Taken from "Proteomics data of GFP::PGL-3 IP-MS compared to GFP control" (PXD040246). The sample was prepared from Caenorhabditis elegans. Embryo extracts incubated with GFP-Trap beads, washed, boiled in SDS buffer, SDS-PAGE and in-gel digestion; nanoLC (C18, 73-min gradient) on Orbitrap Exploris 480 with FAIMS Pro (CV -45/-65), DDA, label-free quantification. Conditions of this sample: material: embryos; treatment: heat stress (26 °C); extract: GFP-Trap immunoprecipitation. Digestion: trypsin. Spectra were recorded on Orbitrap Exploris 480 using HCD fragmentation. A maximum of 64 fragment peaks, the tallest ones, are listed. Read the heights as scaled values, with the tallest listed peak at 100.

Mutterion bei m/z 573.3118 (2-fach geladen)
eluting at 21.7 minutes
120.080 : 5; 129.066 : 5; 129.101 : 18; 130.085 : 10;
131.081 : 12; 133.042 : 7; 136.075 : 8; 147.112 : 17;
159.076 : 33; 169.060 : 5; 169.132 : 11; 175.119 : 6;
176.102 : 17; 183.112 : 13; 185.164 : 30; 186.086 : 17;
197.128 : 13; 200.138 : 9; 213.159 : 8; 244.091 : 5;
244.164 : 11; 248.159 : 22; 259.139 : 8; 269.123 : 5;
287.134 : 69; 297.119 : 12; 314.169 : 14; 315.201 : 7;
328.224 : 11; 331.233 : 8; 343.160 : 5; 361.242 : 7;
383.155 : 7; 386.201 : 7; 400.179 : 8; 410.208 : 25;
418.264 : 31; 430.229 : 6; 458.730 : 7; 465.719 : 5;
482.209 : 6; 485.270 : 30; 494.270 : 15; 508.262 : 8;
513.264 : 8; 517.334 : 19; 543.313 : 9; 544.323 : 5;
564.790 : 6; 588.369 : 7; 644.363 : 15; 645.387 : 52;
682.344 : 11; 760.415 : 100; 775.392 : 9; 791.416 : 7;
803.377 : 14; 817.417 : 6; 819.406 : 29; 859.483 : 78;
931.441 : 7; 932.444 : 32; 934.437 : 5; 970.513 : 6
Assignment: TGQVDGAVGLTK
Match probability: 0.99
PTMs: none
Formula: C48H84N14O18
Monoisotopic mass: 1144.6088 Da
Share of listed intensity explained: 59%
Matched peaks:
ion	m/z
y1+	147.112
y2+	248.159
y3+	361.242
y4+	418.264
y5+	517.334
y6+	588.369
y7+	645.387
y8+	760.415
y9+	859.483
y10++	494.270
b2+	159.076
b3+	287.134
b4+	386.201
y1-H2O+	129.101
y1-NH3+	130.085
y10-NH3+	970.513
y10-H2O++	485.270
b3-H2O+	269.123
a2+	131.081
a3+	259.139
p-NH3++	564.790
int(GA)	129.066
int(GQ)	186.086
int(DGA)	244.091
int(QVD)	343.160
int(GQVD)	400.179